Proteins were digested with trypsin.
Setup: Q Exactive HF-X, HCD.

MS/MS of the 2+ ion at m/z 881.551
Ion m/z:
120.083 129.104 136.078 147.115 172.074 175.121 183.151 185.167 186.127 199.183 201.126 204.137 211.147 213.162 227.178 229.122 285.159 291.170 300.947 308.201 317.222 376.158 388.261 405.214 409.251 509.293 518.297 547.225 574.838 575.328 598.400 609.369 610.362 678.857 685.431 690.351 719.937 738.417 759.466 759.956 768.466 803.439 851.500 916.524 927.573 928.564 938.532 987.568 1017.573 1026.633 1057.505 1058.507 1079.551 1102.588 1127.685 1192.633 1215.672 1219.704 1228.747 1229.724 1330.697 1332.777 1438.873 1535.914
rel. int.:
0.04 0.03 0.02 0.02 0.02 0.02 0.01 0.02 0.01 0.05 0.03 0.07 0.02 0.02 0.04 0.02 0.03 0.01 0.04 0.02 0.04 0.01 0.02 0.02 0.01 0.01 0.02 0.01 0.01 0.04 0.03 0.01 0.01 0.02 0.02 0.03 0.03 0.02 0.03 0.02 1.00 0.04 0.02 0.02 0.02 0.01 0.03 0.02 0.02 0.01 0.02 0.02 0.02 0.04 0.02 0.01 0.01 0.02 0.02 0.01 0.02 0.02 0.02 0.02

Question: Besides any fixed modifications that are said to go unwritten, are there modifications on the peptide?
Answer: Nope.

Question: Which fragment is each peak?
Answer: 147.12 y1, 204.14 y2, 317.22 y3, 388.26 y4, 598.40 y6, 685.43 y7, 1026.63 y10, 1127.69 y11, 1438.87 y14, 719.94 y14++, 1535.91 y15, 768.47 y15++, 227.18 b2, 129.10 y1-H2O, 186.13 y2-H2O, 759.47 y15-H2O++, 759.96 y15-NH3++, 199.18 a2, 183.15 int. IP-CO, 201.13 int. TV, 211.15 int. IP, 229.12 int. VE, 308.20 int. IPP, 409.25 int. PPLT, 609.37 int. PPLTTV

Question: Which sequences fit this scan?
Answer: IIPPLTTVELSPLALGK (99%)

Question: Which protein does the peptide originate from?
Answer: LacI family DNA-binding transcriptional regulator (KII88_02845, A0AB35FXU8, Leuconostoc gelidum), residues 285 to 301; the same sequence is also encoded elsewhere (other genes: 1).

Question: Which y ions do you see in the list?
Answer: y1, y2, y3, y4, y6, y7, y10, y11, y14 and y15.

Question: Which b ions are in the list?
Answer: b2.